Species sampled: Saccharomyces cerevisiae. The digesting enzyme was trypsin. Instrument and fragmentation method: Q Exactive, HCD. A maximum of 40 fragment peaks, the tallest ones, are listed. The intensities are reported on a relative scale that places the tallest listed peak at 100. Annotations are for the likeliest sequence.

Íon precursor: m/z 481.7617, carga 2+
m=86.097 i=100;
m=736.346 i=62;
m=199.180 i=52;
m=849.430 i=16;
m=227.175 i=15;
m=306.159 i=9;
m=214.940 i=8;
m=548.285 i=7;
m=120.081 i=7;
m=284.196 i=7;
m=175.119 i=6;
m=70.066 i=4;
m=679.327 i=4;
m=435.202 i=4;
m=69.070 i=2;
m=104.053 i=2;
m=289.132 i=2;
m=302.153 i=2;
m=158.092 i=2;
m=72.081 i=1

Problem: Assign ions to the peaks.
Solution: y1+ +R (175.119); y2+ +M (306.159); y3+ +E (435.202); y4+ +L (548.285); y5+ +M (679.327); y6+ +G (736.346); y7+ +L (849.430); b2+ +IL (227.175); b3+ +G (284.196); y1-NH3+ (158.092); y2-NH3+ (289.132); a2+ (199.180); int(LGM) (302.153); immonium L/I (86.097); immonium M (104.053)

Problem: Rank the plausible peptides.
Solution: ILGMLEMR [very strong]